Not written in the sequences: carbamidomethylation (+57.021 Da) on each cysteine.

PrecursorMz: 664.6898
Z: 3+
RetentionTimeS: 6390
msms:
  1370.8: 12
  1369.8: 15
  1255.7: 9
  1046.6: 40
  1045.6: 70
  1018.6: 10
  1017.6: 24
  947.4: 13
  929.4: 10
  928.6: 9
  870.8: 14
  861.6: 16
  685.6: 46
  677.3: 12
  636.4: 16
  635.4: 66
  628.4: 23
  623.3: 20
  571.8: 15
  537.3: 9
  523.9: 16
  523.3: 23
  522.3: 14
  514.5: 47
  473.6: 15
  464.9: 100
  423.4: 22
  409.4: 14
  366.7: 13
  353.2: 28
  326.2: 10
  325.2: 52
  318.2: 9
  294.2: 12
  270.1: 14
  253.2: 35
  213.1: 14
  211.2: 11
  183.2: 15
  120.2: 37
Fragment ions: Imm-F = 120.2; y2 = 253.2; b5++ = 318.2; b6++ = 366.7; b7++ = 423.4; b9-H2O++ = 514.5; b4 = 522.3; b9++ = 523.3; b10++ = 571.8; y6 = 623.3; b11++ = 628.4; b5 = 635.4; b5 isotope = 636.4; b12++ = 685.6; b16++ = 870.8; b8-H2O = 928.6; y9-H2O or b8-NH3 = 929.4; y9 = 947.4; b9 = 1045.6; b11 = 1255.7; b12 = 1369.8; b12 isotope = 1370.8
Assignment: RDIHLPITVPINPDGTFS
Match confidence: confident, 99%
Mods: none | Formula: C90H142N24O27 | Calculated monoisotopic mass: 1991.0476 Da | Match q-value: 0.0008 | Source protein: Vitellogenin 5 precursor (vtg5, A0A8M1N6R0) | Neutral mass: 1991.048 Da | Residues the ladder does not order: R1-H4, T8-V9, P13-T16, F17-S18

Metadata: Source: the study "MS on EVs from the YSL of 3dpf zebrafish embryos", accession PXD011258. Sample source (organism): Danio rerio. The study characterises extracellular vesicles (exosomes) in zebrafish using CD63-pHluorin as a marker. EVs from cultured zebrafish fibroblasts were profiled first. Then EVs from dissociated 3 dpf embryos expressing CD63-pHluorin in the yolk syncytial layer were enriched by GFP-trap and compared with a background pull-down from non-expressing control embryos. Recorded for this sample: material: extracellular vesicles. Enzyme used for proteolysis: trypsin. Measured on LTQ Orbitrap (HCD). Fragment masses are of low resolution, good to about 0.5 m/z.